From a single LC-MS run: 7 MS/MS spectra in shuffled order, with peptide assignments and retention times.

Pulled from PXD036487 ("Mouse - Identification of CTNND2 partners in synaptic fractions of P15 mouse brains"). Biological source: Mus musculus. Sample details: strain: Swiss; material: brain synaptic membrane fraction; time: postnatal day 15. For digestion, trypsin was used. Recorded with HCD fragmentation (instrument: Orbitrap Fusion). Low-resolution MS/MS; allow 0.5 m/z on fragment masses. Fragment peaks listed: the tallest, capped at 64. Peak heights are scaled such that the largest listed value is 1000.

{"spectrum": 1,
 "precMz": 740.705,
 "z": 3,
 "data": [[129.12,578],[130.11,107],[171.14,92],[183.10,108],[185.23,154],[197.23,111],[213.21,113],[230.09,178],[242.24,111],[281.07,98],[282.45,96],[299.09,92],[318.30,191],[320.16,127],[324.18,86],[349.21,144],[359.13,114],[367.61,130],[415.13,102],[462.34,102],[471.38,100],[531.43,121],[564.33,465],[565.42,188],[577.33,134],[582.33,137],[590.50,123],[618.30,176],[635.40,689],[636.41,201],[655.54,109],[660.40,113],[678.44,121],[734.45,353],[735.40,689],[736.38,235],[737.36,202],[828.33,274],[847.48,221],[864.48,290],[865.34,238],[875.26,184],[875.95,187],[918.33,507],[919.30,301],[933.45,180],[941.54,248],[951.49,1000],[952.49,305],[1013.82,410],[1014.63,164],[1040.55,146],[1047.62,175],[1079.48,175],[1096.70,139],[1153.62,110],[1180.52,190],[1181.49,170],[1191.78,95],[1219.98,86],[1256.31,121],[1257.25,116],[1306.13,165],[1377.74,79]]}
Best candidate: LGDSSSAPLLVTQSEGTDLSSR, 99%
Fragment annotation:
mz,ion
171.14,b2
349.21,y3
462.34,y4
577.33,y5
618.30,b7
635.40,b13 2+
660.40,y6-H2O
678.44,y6
735.40,y7
736.38,y7 iso1
828.33,b9 or y16-H2O 2+
864.48,y8
933.45,y9-H2O
941.54,b10
951.49,y9
952.49,y9 iso1
1040.55,b11
1079.48,y10
1180.52,y11
1181.49,y11 iso1
Elution time: 66.9 minutes

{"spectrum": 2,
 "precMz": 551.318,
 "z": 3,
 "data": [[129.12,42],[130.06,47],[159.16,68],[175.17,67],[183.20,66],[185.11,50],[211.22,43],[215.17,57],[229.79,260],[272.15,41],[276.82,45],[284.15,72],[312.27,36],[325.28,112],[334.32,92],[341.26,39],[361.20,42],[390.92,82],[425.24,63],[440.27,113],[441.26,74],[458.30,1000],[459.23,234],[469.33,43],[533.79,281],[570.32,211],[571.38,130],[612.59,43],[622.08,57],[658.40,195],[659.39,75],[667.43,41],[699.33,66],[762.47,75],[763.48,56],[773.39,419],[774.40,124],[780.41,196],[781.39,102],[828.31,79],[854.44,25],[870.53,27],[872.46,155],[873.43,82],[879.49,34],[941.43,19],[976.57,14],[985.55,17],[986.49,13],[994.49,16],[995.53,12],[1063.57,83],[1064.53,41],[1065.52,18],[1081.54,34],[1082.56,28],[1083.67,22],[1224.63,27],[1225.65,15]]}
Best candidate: QVIQTPLVDSLPVSR, 99%
Fragment annotation:
mz,ion
175.17,y1
229.79,y4 2+
334.32,b6 2+
341.26,b3
361.20,y3
390.92,b7 2+
440.27,b8 2+ or y4-H2O
458.30,y4
459.23,y4 iso1
469.33,b4
570.32,b5
571.38,y5
658.40,y6
659.39,y6 iso1
667.43,b6
773.39,y7
774.40,y7 iso1
780.41,b7
781.39,b7 iso1
854.44,y8-H2O
872.46,y8
873.43,y8 iso1
879.49,b8
976.57,b9-H2O
985.55,y9
986.49,y9 iso1
994.49,b9
995.53,b9 iso1
1063.57,b10-H2O
1081.54,b10
Elution time: 73.6 minutes

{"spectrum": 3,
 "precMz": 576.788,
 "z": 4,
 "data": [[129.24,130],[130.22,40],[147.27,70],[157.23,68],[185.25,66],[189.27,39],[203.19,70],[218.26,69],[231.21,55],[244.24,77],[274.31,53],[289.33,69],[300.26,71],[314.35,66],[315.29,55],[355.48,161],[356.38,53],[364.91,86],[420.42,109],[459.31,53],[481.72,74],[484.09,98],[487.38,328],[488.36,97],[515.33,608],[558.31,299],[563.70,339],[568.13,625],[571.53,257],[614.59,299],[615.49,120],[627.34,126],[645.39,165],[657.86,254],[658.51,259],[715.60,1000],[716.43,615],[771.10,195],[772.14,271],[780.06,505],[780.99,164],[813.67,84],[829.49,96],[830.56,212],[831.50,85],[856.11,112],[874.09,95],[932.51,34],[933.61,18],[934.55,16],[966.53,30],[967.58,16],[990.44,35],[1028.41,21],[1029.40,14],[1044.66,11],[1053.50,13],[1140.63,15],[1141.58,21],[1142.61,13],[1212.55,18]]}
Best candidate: KDSGVASTEDSSSSHITAAALAAK, 99%
Fragment annotation:
mz,ion
129.24,y1-H2O
147.27,y1
218.26,y2
289.33,y3
364.91,b8-H2O 2+
459.31,a5
484.09,y10 2+
487.38,b5
488.36,b5 iso1
558.31,b6
614.59,y13 2+
615.49,y7
627.34,b7-H2O
645.39,b7
657.86,y14 2+
715.60,y15 2+
771.10,y16-H2O 2+
780.06,y16 2+
829.49,y9
830.56,y17 2+
874.09,y18 2+
966.53,y10
967.58,y10 iso1
990.44,b10
1140.63,y12
Elution time: 32.1 minutes

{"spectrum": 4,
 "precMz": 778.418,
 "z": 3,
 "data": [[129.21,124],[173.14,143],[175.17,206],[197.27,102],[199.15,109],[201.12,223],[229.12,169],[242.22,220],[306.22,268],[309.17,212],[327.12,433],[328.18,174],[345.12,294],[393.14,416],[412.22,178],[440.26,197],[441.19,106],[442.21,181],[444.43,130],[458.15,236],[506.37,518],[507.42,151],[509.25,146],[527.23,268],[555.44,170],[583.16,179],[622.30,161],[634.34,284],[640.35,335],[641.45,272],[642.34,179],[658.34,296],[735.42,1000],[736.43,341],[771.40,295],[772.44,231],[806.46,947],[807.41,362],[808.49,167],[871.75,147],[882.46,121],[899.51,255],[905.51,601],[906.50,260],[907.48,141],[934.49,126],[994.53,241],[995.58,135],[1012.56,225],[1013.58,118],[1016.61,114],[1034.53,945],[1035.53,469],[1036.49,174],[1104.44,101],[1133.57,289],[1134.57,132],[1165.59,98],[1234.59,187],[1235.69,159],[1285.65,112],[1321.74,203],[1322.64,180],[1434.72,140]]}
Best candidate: ESQISLLQLSTVEVATQLSMR, 99%
Fragment annotation:
mz,ion
175.17,y1
197.27,y3 2+
199.15,b2-H2O
306.22,y2
327.12,b3-H2O
345.12,b3
393.14,y3
440.26,b4-H2O
458.15,b4
506.37,y4
507.42,y4 iso1
527.23,b5-H2O
634.34,y5
640.35,b6-H2O
658.34,b6
735.42,y6
736.43,y6 iso1
771.40,b7
806.46,y7
807.41,y7 iso1
882.46,b8-NH3
899.51,b8
905.51,y8
906.50,y8 iso1
994.53,b9-H2O
1012.56,b9
1013.58,b9 iso1
1016.61,y9-H2O
1034.53,y9
1035.53,y9 iso1
1133.57,y10
1134.57,y10 iso1
1234.59,y11
1235.69,y11 iso1
1321.74,y12
1322.64,y12 iso1
1434.72,y13
Elution time: 109.0 minutes

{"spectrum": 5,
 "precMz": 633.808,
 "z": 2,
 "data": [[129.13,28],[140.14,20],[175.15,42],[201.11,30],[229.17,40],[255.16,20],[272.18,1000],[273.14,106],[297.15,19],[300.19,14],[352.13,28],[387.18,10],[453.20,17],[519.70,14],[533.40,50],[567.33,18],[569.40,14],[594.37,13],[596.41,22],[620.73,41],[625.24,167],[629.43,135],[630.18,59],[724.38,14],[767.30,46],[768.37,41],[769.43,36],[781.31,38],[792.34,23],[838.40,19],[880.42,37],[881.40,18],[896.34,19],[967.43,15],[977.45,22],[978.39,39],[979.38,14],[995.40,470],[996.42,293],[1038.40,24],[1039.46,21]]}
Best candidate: VEAENTHVDPR, 99%
Fragment annotation:
mz,ion
175.15,y1
201.11,a2
229.17,b2
255.16,y2-NH3
272.18,y2 or a3
300.19,b3
387.18,y3
781.31,b7
880.42,b8
881.40,b8 iso1
977.45,b9-H2O
978.39,b9-NH3
979.38,b9-NH3 iso1
995.40,b9
996.42,b9 iso1
1038.40,y9
Elution time: 17.5 minutes

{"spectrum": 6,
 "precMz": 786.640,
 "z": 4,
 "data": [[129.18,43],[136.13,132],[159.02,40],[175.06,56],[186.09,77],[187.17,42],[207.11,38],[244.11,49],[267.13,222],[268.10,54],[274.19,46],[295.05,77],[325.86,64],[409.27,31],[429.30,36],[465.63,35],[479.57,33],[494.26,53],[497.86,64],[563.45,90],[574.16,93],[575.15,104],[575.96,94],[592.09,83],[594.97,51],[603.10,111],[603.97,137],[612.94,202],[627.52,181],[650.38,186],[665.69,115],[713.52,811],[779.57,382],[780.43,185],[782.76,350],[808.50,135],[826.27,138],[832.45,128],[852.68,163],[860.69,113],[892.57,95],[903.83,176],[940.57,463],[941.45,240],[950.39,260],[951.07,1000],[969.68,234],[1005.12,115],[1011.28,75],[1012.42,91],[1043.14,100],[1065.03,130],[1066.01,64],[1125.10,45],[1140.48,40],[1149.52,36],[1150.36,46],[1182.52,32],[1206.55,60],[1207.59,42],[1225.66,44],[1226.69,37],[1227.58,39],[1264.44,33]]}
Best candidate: MYPHRPVLMVISHAAPHGPEDSAPQYSR, 99%
Fragment annotation:
mz,ion
136.13,imm. Y
175.06,y1
267.13,a2
295.05,b2
325.86,y5 2+
497.86,b8 2+
563.45,b9 2+
574.16,y16 3+
603.10,y17 3+
603.97,y11 2+ or b10-H2O 2+
612.94,b10 2+
650.38,y5
779.57,b21 3+
808.50,y7
832.45,b23 3+
852.68,b15 2+
860.69,y16 2+
903.83,y17 2+
969.68,b17 2+
1005.12,y27 3+
1149.52,y10
1206.55,y11
Elution time: 44.4 minutes

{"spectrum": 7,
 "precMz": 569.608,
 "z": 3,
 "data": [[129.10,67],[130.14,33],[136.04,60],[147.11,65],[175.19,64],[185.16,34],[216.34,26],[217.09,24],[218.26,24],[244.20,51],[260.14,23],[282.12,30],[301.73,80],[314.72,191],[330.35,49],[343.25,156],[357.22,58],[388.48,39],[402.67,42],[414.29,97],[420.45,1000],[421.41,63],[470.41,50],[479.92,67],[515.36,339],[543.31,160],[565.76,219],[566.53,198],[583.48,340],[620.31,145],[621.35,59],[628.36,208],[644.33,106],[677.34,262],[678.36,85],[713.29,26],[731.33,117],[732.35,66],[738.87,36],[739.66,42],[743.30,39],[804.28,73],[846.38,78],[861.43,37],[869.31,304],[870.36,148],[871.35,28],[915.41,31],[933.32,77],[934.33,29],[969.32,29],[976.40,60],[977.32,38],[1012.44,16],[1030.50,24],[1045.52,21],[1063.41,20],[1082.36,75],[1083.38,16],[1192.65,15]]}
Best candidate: RAGSFTGPSDSETAPAR, 99%
Fragment annotation:
mz,ion
129.10,a1
175.19,y1
260.14,b5 2+
343.25,y3
414.29,y4
515.36,y5
620.31,b6
621.35,b6 iso1
644.33,y6
677.34,b7
678.36,b7 iso1
713.29,y7-H2O
731.33,y7
732.35,y7 iso1
846.38,y8
861.43,b9
915.41,y9-H2O
933.32,y9
934.33,y9 iso1
976.40,b10
977.32,b10 iso1
1012.44,y10-H2O
1030.50,y10
1045.52,b11-H2O
1063.41,b11
1192.65,b12
Elution time: 22.8 minutes